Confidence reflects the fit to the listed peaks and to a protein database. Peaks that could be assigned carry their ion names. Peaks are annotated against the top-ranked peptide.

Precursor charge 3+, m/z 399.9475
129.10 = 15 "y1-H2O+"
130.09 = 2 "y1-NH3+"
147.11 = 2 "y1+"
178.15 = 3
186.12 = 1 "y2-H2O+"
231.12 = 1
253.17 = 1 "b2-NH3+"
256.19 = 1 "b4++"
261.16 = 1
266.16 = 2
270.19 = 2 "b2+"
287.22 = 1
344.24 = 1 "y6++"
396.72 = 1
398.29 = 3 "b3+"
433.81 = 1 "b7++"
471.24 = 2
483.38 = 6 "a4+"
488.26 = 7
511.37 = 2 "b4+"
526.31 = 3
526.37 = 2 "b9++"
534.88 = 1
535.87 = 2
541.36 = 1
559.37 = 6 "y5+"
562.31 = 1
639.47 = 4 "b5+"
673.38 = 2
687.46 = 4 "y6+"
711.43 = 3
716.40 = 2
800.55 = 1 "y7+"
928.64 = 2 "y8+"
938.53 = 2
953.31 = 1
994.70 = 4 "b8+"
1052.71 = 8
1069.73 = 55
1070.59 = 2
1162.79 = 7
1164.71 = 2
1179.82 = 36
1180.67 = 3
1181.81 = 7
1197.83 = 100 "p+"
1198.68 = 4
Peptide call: LRKIKARKGK
P(correct): 90%
Lower-ranked matches: none in contention
Calculated monoisotopic mass: 1196.8193 Da | Precursor mass error: +1.1 ppm | Matched intensity: 50% | Backbone bonds with an ion: 7 of 9 | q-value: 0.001 | Measured neutral mass: 1196.821 Da | Order not fixed by the main ion series: L1-R2, A6-R7

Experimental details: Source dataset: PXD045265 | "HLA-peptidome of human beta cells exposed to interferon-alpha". The biological material was derived from Homo sapiens. Immunopeptidomics of the human ECN90 beta-cell line, resting or exposed to interferon-alpha, to see how the cytokine changes the HLA class I peptide repertoire. Only interferon-alpha-treated runs are present in this subset, with biological replicates split into odd and even HPLC fractions. Experimental condition: strain: ECN90 beta-cell line; material: pancreatic beta cells; treatment: interferon-alpha; fraction: even HPLC fractions pool. The spectra come from peptides that were not subjected to protease digestion. Source instrument: Q Exactive HF.